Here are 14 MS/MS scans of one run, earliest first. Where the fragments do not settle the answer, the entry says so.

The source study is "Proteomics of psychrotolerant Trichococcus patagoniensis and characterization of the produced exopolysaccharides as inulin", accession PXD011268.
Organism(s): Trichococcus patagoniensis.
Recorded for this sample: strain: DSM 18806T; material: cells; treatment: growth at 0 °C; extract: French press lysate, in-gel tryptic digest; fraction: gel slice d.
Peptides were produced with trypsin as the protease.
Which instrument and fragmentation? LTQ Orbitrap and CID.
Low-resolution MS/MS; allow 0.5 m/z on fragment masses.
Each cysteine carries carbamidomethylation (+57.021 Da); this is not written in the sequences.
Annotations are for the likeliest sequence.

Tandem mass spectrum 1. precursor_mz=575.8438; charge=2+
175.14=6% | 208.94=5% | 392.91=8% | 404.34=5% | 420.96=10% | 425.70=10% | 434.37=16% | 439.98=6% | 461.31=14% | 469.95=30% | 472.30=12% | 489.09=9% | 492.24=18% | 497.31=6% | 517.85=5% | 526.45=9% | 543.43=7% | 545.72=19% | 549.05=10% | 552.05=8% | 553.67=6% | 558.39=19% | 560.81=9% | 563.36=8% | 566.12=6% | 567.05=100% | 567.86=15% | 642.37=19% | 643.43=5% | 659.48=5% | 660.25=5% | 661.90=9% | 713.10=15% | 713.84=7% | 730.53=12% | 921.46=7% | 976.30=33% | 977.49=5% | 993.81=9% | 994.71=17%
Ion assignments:
a4: 392.91
b4: 420.96
y8^2: 434.37
y9^2: 469.95
y4: 489.09
b5: 492.24
y10^2: 526.45
b6: 549.05
precursor-H2O^2: 567.05
y7-NH3: 713.10
y9-NH3: 921.46
b10: 976.30
b10+i: 977.49
Assignment: VIAHAGIASRR (99%)
Molecular formula: C49H87N19O13
Explained intensity: 52%
Order taken from the database: A8-R10

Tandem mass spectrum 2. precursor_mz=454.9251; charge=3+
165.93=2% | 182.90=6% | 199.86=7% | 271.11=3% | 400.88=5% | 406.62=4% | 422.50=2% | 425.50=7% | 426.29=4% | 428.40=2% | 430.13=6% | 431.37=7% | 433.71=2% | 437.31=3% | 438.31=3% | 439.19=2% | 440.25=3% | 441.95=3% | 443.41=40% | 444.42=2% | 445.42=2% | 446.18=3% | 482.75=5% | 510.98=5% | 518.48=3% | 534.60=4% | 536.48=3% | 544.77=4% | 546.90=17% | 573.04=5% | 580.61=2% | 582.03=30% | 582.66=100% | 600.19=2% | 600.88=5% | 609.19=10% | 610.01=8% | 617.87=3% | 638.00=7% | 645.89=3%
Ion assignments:
b3: 271.11
y8^2: 482.75
y9^2: 546.90
y10^2: 582.66
b11^2: 609.19
Assignment: AQAQYIATGRRK (99%)
Molecular formula: C58H99N21O17
Explained intensity: 41%
Order taken from the database: A1-Q2, Y5-R11

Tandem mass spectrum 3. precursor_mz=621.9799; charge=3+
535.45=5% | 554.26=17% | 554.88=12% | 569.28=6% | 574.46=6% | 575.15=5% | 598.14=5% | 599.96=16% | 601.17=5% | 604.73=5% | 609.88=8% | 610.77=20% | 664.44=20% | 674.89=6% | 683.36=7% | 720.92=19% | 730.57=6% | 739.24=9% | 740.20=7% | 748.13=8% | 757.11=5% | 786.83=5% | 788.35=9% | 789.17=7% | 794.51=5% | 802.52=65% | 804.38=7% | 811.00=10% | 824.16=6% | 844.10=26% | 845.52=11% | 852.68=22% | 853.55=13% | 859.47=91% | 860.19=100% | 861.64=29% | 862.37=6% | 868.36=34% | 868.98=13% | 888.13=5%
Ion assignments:
y8^2: 554.26
b10^2: 599.96
b11^2: 664.44
y10^2: 683.36
b12^2: 720.92
b13^2: 802.52
y12^2: 804.38
b14^2: 859.47
y13^2: 861.64
Assignment: AANLEEERREEIYNK (99%)
Molecular formula: C78H126N24O29
Explained intensity: 41%
Order taken from the database: L4-E5, R8-E10

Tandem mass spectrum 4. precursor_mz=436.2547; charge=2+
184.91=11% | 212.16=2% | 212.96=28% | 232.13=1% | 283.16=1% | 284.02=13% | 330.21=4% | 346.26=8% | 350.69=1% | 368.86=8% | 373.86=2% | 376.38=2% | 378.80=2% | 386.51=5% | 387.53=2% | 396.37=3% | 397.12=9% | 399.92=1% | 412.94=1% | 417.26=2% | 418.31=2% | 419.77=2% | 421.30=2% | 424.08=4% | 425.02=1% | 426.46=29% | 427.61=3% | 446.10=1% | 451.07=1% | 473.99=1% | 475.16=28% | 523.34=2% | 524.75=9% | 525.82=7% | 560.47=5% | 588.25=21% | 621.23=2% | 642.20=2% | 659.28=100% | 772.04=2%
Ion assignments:
a2: 184.91
b2: 212.96
b3: 284.02
y6^2: 330.21
y3: 346.26
y7^2: 386.51
b4: 397.12
y4: 475.16
y5: 588.25
y6: 659.28
Assignment: VLAIENGR (99%)
Molecular formula: C37H66N12O12
Explained intensity: 68%
Order taken from the database: N6-R8

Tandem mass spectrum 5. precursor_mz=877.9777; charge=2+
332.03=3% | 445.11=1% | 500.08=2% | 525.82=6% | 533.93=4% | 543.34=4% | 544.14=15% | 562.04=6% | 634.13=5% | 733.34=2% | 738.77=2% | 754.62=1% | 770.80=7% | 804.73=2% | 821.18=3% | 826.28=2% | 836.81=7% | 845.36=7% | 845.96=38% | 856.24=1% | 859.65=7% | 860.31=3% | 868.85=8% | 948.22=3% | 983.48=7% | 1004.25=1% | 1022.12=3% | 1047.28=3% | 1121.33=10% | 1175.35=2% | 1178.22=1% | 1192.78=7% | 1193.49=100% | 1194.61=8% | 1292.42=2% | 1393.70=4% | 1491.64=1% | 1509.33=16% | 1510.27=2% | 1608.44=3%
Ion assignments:
a5: 533.93
b5-H2O: 544.14
b5: 562.04
y6: 634.13
y7: 733.34
y14^2: 770.80
b15^2: 804.73
y15^2: 821.18
y8: 845.96
precursor-H2O^2: 868.85
y9: 983.48
b9-H2O: 1004.25
b9: 1022.12
b10: 1121.33
y11-H2O: 1175.35
y11: 1193.49
y11+i: 1194.61
y12: 1292.42
y13: 1393.70
b14-H2O: 1491.64
b14: 1509.33
b14+i: 1510.27
b15: 1608.44
Assignment: LTM[Oxidation]TVPIHLVGSEDVK (99%)
Molecular formula: C77H131N19O25S
Explained intensity: 81%
Order taken from the database: P6-I7, G11-D14

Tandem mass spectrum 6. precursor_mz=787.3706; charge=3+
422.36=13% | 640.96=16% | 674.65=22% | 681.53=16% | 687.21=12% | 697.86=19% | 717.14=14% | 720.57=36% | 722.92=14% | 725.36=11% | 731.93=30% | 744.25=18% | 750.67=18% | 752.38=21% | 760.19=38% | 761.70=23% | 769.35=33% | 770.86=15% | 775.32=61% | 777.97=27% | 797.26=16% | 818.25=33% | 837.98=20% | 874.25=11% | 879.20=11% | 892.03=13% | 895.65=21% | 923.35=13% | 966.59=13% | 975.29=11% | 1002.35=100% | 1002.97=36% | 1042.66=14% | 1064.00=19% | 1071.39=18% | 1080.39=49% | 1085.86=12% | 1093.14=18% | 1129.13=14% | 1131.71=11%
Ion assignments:
b13^2: 697.86
y5: 725.36
b15^2: 818.25
b16^2: 892.03
y7: 966.59
y16^2: 1002.35
y18^2: 1080.39
Assignment: SIGVSNFM[Oxidation]RGDLTQLM[Oxidation]ENCR (90%)
Molecular formula: C95H158N30O34S3
Explained intensity: 26%
Order taken from the database: S1-I2, G3-V4, S5-T13, Q14-L15, E17-R20

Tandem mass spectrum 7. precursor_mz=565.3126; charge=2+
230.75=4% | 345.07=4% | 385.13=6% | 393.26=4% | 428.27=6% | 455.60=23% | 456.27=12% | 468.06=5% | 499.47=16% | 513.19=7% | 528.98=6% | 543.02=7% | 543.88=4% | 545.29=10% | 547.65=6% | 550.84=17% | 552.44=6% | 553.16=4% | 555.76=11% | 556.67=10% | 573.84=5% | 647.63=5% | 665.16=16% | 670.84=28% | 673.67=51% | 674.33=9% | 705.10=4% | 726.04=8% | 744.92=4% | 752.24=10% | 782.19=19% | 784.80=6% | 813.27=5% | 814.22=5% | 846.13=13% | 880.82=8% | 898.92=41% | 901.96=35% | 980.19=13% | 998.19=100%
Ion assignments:
b4: 385.13
a5: 428.27
b5: 456.27
b6: 513.19
y7: 674.33
b9-H2O: 752.24
b11: 998.19
Assignment: AIEAAGGTVEVI (99%)
Molecular formula: C49H84N12O18
Explained intensity: 27%
Order taken from the database: A1-A4, G7-V11

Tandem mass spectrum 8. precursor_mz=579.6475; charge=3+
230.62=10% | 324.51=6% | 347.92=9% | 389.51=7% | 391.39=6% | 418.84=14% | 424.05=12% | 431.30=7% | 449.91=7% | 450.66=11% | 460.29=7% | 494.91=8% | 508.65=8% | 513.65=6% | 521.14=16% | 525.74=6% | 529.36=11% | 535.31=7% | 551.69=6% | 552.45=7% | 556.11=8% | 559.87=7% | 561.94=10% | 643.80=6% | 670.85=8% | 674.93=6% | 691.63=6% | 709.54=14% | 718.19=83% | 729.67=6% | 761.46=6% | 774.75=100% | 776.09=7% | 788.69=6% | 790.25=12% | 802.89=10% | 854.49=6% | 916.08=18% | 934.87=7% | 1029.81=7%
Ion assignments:
y4^2 or b5^2: 230.62
y13^3: 450.66
y10^2: 525.74
y13^2: 674.93
y14-H2O^2: 709.54
y14^2: 718.19
y15^2: 774.75
Assignment: STISANLASVFADQGKK (90%)
Molecular formula: C75H125N21O26
Explained intensity: 46%
Order taken from the database: S1-T2, A5-L7, A8-K17

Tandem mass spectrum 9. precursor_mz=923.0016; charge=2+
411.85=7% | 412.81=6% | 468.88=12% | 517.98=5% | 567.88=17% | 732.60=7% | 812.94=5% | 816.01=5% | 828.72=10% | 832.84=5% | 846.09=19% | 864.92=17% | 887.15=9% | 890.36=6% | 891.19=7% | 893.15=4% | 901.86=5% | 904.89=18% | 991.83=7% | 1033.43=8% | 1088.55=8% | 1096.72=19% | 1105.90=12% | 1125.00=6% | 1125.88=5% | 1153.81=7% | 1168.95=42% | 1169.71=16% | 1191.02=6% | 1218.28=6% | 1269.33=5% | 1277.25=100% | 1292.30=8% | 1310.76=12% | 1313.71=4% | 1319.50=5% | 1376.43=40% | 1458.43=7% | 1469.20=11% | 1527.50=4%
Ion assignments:
b5: 468.88
b6: 567.88
b9: 893.15
y13: 1277.25
y14: 1376.43
Assignment: GVQAIVPEVSEFGGVAASK (60%)

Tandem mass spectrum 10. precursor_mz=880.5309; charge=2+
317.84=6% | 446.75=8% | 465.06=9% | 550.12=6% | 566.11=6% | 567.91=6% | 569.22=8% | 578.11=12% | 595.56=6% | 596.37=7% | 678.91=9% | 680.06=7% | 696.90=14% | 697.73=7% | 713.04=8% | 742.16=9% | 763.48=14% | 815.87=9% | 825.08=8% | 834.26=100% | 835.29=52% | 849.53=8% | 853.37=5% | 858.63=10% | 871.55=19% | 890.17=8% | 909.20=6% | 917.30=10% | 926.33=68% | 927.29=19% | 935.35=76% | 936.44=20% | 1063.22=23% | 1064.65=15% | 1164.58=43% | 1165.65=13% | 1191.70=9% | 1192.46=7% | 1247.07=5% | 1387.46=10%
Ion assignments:
b3-H2O: 317.84
b4-H2O: 465.06
a5: 567.91
y5: 569.22
b5-H2O: 578.11
b6-H2O: 678.91
b6: 696.90
b6+i: 697.73
y13^2: 713.04
y14^2: 763.48
b7: 825.08
y8: 834.26
y8+i: 835.29
precursor-H2O^2: 871.55
b8-NH3: 909.20
y9-H2O: 917.30
b8: 926.33
b8+i: 927.29
y9: 935.35
y9+i: 936.44
y10: 1063.22
y11: 1164.58
y11+i: 1165.65
b13: 1387.46
Assignment: SFTFITKTPPAPVLLK (99%)
Molecular formula: C86H138N18O21
Explained intensity: 82%
Order taken from the database: S1-F2, F4-I5, P9-A11, P12-V13, L14-K16

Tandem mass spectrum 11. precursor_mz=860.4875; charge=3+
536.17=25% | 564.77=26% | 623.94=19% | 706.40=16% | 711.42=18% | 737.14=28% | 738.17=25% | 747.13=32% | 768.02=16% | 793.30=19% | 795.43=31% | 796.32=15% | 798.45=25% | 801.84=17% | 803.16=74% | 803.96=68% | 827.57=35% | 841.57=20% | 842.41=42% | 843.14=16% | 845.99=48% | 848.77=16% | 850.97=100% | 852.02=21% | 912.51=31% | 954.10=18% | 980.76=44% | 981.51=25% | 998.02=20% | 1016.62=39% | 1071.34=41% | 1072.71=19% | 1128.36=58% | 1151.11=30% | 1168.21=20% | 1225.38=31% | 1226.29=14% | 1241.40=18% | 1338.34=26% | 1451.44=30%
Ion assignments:
y11^2: 536.17
y12^2: 564.77
y15^2: 706.40
y24^3: 798.45
y8 or b16^2: 803.16
y25^3: 827.57
y9-NH3: 843.14
y19^2: 912.51
y20^2: 980.76
y21^2: 1016.62
y11: 1071.34
y12: 1128.36
b11: 1168.21
b12: 1225.38
b12+i: 1226.29
y13: 1241.40
b13: 1338.34
b14: 1451.44
Assignment: VSFDVAHGEILGIIGPNGGGKSTLLK (90%)
Molecular formula: C116H191N31O35
Explained intensity: 47%
Order taken from the database: F3-V5, G8-L11, P16-K26

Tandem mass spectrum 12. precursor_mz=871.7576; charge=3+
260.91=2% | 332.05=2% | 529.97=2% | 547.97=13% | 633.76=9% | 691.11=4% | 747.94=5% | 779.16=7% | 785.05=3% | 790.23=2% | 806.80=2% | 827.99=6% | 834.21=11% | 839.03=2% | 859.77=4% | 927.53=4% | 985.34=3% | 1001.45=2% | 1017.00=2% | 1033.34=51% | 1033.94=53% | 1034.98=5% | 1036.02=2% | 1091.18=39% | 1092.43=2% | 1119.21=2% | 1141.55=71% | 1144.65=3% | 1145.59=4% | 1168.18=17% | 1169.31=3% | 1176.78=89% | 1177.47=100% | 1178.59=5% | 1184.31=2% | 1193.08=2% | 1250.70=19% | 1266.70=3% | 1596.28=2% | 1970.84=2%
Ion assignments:
b3: 332.05
b5: 547.97
y11^2: 633.76
y12^2: 691.11
y13^2: 747.94
y21^3: 785.05
y22^3: 834.21
y16^2: 927.53
y17^2: 985.34
y18^2: 1033.94
y19^2: 1091.18
y20^2: 1141.55
b21^2: 1176.78
y21^2: 1177.47
y22^2: 1250.70
y11: 1266.70
Assignment: IFATDPDLFVLDEPTTGM[Oxidation]DKESR (99%)
Molecular formula: C114H177N27O41S
Explained intensity: 76%
Order taken from the database: L8-V10, E13-E21, S22-R23

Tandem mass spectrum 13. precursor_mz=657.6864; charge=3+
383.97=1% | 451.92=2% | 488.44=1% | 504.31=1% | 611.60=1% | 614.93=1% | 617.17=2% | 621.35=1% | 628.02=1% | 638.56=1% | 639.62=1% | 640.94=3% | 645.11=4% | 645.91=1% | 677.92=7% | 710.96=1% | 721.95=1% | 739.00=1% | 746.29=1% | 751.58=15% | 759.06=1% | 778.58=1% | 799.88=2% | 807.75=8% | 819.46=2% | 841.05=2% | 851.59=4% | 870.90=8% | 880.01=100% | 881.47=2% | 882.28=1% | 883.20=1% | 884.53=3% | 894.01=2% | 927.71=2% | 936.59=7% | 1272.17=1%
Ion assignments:
y12^2: 677.92
y13^2: 751.58
y14^2: 807.75
y15^2: 851.59
y16-H2O^2: 870.90
y16^2: 880.01
b16^2: 884.53
y17^2: 936.59
Assignment: VLGSIFGYNAVKM[Oxidation]LEEGK (99%)
Molecular formula: C89H143N21O27S
Explained intensity: 78%
Order taken from the database: G7-E16, G17-K18

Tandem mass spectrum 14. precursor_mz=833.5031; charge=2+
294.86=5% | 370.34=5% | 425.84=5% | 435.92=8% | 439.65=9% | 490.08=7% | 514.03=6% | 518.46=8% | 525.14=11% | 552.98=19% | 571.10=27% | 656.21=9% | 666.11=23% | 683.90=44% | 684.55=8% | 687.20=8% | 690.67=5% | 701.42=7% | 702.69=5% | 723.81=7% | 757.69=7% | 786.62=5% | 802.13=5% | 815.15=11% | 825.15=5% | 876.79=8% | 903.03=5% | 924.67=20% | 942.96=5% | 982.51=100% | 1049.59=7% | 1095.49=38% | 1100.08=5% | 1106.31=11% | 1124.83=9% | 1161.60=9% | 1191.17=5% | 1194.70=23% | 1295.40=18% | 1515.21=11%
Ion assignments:
b6-H2O: 552.98
b6: 571.10
a7: 656.21
b7-H2O: 666.11
b7: 683.90
y7: 687.20
y10: 982.51
y11: 1095.49
y12: 1194.70
y13: 1295.40
Assignment: EAGITVIPVVASVALAR (90%)
Molecular formula: C75H132N20O22
Explained intensity: 58%
Order taken from the database: E1-I4, P8-V10, A11-R17